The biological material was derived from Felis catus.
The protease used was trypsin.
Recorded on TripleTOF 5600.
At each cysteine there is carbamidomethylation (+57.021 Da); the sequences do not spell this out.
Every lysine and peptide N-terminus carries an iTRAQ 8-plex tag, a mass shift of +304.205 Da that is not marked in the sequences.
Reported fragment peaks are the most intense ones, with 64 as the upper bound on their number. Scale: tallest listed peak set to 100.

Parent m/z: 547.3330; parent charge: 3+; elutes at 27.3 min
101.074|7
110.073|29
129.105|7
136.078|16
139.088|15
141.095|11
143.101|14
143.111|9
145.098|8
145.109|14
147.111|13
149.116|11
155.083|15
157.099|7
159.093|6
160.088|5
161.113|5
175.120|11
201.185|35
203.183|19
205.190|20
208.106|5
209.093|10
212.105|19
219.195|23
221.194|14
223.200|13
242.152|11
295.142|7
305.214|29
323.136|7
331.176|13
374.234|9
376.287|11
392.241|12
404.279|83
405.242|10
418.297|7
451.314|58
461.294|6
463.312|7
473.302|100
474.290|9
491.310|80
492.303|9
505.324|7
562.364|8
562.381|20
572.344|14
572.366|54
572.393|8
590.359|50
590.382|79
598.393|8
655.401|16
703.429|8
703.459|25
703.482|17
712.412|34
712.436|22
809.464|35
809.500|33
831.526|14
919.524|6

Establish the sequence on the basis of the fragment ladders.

A precursor at m/z 547.3330 with charge 3+ means a neutral mass of 1638.977 Da.

We read the y series from the C-terminus, starting from water plus a proton (19.018):
y1 451.314: +432.296 = K(+304.21)
y2 598.393: +147.079 = F
y3 655.401: +57.008 = G
y4 712.436: +57.035 = G
Remaining mass between the last y ion and MH+: 927.55 = a gap (residues unknown)

From a start of one proton (1.007), the b ions read from the N-terminal end:
b1 404.279: +403.272 = V with the terminal +304.21
b2 491.310: +87.031 = S
b3 590.382: +99.072 = V
b4 703.459: +113.077 = L/I
b5 831.526: +128.067 = Q

Joining the ladders at b 831.526 and y 712.436: 97.03 = P

Spectrum assigned to VSVIQPGGFK (calc. 1638.992 Da). Caveat: nothing in these steps tells L from I.

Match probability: 0.99
Fragment assignments:
451.31	y1+
598.39	y2+
655.40	y3+
712.44	y4+
809.46	y5+
405.24	y5++
404.28	b1+
491.31	b2+
590.38	b3+
703.46	b4+
831.53	b5+
473.30	b2-H2O+
572.37	b3-H2O+
376.29	a1+
463.31	a2+
562.38	a3+
305.21	tag ion